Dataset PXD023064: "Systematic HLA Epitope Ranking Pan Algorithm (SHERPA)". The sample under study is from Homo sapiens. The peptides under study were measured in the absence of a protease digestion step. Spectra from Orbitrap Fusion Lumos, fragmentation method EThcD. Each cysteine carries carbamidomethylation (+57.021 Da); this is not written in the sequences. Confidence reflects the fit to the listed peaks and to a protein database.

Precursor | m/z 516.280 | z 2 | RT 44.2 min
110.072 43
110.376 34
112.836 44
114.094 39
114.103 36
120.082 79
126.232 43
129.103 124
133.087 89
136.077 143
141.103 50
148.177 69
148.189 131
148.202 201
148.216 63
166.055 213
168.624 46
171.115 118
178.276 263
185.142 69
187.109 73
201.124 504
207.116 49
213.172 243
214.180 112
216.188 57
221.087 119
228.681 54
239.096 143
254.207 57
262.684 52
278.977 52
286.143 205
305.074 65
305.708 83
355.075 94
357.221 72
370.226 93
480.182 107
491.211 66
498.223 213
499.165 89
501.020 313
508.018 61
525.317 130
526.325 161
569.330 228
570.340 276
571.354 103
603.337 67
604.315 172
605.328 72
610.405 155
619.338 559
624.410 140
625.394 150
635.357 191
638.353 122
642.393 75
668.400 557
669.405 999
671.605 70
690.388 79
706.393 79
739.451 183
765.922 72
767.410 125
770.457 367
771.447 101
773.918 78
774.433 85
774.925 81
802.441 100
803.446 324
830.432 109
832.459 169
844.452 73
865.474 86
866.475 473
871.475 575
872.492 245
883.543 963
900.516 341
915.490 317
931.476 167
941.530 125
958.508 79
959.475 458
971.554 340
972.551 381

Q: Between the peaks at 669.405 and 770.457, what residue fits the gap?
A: It works out to 101.052, which fits threonine (T) (residue mass 101.048).

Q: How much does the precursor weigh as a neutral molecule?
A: Multiplying (m/z − 1.00728) by 2 gives a neutral mass of 1030.545 Da.

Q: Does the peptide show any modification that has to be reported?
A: Yes, this peptide has oxidation on M9.

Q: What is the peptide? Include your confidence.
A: DIPARVTLM(ox)
Certainty: 99%

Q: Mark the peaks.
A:
  166.055 y1
  201.124 a2
  525.317 int(PARVT)
  569.330 c5-H
  570.340 c5
  619.338 z5
  635.357 y5
  642.393 y6-CH4SO
  668.400 c6-H
  669.405 c6
  706.393 y6
  739.451 y7-CH4SO
  770.457 c7
  803.446 y7
  883.543 c8
  900.516 z8

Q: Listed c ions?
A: c5, c6, c7 and c8.

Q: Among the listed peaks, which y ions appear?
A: y1, y5, y6 and y7.

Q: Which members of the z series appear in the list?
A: z5 and z8.

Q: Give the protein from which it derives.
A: Eukaryotic translation initiation factor 3 subunit B (EIF3B, P55884), residues 488 to 496.